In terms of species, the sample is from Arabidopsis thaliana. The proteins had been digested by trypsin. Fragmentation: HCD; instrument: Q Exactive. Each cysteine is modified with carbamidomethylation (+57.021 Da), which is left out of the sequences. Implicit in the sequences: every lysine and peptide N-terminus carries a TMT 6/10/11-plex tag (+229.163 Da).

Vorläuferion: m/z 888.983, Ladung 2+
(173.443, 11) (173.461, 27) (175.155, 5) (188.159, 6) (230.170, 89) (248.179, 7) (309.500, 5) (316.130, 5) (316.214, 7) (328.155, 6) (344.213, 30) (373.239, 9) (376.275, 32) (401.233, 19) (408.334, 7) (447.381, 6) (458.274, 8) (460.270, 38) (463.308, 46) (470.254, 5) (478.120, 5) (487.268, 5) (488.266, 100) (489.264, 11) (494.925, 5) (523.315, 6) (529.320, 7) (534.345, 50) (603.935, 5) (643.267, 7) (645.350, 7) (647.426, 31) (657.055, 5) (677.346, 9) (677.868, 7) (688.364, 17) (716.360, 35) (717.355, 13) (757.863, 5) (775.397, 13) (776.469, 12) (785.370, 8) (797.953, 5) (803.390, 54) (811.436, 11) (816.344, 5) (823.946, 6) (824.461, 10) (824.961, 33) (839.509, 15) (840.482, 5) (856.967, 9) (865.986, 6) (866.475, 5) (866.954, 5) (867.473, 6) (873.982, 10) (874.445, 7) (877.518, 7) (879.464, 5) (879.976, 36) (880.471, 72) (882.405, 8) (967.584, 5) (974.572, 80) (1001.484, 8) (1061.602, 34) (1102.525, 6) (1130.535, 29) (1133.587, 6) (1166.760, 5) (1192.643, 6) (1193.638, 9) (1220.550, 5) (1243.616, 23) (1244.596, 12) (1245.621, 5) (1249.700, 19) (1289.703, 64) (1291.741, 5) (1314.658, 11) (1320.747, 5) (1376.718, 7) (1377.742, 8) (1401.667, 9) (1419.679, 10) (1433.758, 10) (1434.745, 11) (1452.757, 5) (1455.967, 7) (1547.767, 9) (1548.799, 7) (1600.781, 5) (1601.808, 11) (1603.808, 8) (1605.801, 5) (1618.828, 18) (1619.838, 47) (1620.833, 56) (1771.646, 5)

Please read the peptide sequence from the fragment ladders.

With m/z 888.983 and charge 2+, the precursor has a neutral mass of 1775.951 Da.

y series, C-terminal end first, starting from the mass of water plus a proton (19.018):
y1 376.275: +357.257 = K(+229.16)
y2 463.308: +87.033 = S
y3 534.345: +71.037 = A
y4 647.426: +113.081 = L/I
y5 776.469: +129.043 = E
y6 877.518: +101.049 = T
y7 974.572: +97.054 = P
y8 1061.602: +87.030 = S
y9 1192.643: +131.041 = M
y10 1289.703: +97.060 = P
y11 1376.718: +87.015 = S
y12 1433.758: +57.040 = G
Gap from the last y ion to MH+: 343.20 = N with the terminal +229.16

b series, read from the N-terminus, beginning at a proton (1.007):
b1 344.213: +343.206 = N with the terminal +229.16
b2 401.233: +57.020 = G
b3 488.266: +87.033 = S
b5 716.360: +228.094 = a gap, perhaps D + L/I, or E + V, or M + P, or N + N
b6 803.390: +87.030 = S
b8 1001.484: +198.094 = a gap, perhaps P + T
b9 1130.535: +129.051 = E
b10 1243.616: +113.081 = L/I
b11 1314.658: +71.042 = A
From the final b ion to the full peptide (MH+, water subtracted): 444.29 = a gap, perhaps K(+229.16) + S

NGSPMSPTEIASK matches; calculated mass 1775.949 Da. These steps cannot tell L from I.

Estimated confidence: 99%
Annotated peaks: 230.170 cleaved tag, 316.130 internal SPM, 316.214 a1, 344.213 b1, 373.239 a2, 376.275 y1, 401.233 b2, 460.270 a3, 463.308 y2, 470.254 b3-H2O, 488.266 b3, 534.345 y3, 645.350 y10++, 647.426 y4, 688.364 a5, 716.360 b5, 775.397 a6, 776.469 y5, 785.370 b6-H2O, 803.390 b6, 877.518 y6, 879.976 precursor-H2O++, 880.471 precursor-NH3++, 974.572 y7, 1001.484 b8, 1061.602 y8, 1130.535 b9, 1192.643 y9, 1193.638 y9 M+1, 1243.616 b10, 1289.703 y10, 1314.658 b11, 1376.718 y11, 1433.758 y12